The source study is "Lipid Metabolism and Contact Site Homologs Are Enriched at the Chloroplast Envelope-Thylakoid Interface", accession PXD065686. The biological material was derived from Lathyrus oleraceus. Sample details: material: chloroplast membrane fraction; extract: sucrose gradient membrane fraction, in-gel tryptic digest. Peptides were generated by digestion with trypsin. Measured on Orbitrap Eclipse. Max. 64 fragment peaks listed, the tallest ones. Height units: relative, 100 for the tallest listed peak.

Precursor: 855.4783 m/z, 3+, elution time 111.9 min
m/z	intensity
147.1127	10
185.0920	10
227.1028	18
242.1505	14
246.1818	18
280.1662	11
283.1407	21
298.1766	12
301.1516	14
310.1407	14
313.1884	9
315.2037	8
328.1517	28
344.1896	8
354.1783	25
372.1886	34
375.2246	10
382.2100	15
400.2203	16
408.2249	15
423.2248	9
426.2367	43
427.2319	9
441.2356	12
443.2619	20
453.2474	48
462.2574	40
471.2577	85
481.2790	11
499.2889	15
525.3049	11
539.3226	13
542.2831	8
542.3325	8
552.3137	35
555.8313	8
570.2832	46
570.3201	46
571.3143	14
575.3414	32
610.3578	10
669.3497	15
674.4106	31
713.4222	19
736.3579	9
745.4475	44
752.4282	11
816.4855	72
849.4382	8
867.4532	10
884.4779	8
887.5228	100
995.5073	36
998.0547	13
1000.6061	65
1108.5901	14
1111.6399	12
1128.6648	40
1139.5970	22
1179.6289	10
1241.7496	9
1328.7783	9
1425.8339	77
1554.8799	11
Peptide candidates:
1) AGATAVVPETLEPSLQLAAAVLSEVK: 0.99
Molecular formula: C114H194N28O38; Monoisotopic mass: 2563.4109 Da; Explained intensity: 79%; Cleavages seen: 19 of 25; Source protein: K(+) efflux antiporter 2 (KIW84_045189, A0A9D4XHX9); Protein's organism: Pisum sativum; Observed mass: 2563.413 Da
Peak assignments:
- 147.1127: y1
- 185.0920: PS internal
- 227.1028: PE internal
- 242.1505: LQ internal
- 246.1818: y2
- 280.1662: PSL-H2O internal
- 283.1407: b4-H2O
- 298.1766: PSL internal
- 301.1516: b4
- 310.1407: PET-H2O internal
- 313.1884: QLA internal
- 328.1517: PET internal
- 354.1783: b5-H2O
- 372.1886: b5
- 375.2246: y3
- 426.2367: PSLQ internal
- 441.2356: PETL internal
- 443.2619: a6
- 453.2474: b6-H2O
- 462.2574: y4
- 471.2577: b6
- 539.3226: PSLQL internal
- 542.3325: a7
- 552.3137: b7-H2O
- 555.8313: y11-H2O^2+
- 570.3201: b7
- 575.3414: y5
- 610.3578: PSLQLA internal
- 674.4106: y6
- 713.4222: y14^2+
- 745.4475: y7
- 816.4855: y8
- 887.5228: y9
- 998.0547: y19^2+
- 1000.6061: y10
- 1111.6399: y11-NH3
- 1128.6648: y11
- 1139.5970: b12
- 1241.7496: y12
- 1328.7783: y13
- 1425.8339: y14
- 1554.8799: y15